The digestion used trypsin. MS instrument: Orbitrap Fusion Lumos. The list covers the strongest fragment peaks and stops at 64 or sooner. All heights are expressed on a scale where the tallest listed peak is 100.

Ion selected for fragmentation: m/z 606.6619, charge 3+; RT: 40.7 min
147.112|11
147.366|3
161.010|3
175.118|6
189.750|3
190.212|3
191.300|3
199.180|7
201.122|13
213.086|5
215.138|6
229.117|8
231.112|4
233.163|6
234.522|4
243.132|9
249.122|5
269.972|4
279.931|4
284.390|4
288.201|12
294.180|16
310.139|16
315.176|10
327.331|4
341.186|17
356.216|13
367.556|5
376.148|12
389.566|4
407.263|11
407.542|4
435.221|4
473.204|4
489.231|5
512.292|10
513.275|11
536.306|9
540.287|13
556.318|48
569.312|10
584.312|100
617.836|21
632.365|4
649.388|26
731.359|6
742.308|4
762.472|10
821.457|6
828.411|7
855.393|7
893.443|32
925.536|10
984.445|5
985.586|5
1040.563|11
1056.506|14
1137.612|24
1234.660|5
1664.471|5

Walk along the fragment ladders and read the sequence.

The precursor m/z of 606.6619 at charge 3+ translates to a neutral mass of 1816.964 Da.

From a start of water plus a proton (19.018), the y ions read from the C-terminal end:
y1 147.112: +128.094 = K
y2 294.180: +147.068 = F
y3 407.263: +113.083 = L/I
y4 536.306: +129.043 = E
y5 649.388: +113.082 = L/I
y6 762.472: +113.084 = L/I
y7 925.536: +163.064 = Y
y8 1040.563: +115.027 = D
y9 1137.612: +97.049 = P
y10 1234.660: +97.048 = P
Delta mass, final y ion to intact peptide (MH+): 583.31 = a gap (residues unknown)

With a proton (1.007) as the starting point, the b ladder from the N-terminus reads:
b? 315.176: +314.169 = maybe K + W; order not shown
b? 513.275: +198.099 = maybe P + T; order not shown
b? 584.312: +71.037 = A
b? 893.443: +309.131 = a gap (residues unknown)
b? 1056.506: +163.063 = Y

So far the sequence reads <314.169><198.099>APPDYLLELFK, with masses in place of the unread parts. Each L may be isoleucine.

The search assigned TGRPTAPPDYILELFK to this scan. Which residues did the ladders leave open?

314.169 Da is TGR, whose residues add up to 314.170.
198.099 Da is PT, whose residues add up to 198.100.
Whole peptide: calculated 1816.972 Da, measured 1816.964.

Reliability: 0.99
Peak annotations:
147.112: y1
213.086: int PD
215.138: int LE-CO
243.132: int LE
294.180: y2
310.139: int PPD
315.176: b3
341.186: b7(2+)
356.216: int ILE
376.148: int PDY
407.263: y3
473.204: int PPDY
489.231: int PDYI
513.275: b5
536.306: y4
556.318: a6
569.312: y9(2+)
584.312: b6
617.836: y10(2+)
632.365: y5-NH3
649.388: y5
731.359: int PDYILE
762.472: y6
821.457: y14-H2O(2+)
893.443: b9
925.536: y7
1040.563: y8
1056.506: b10
1137.612: y9
1234.660: y10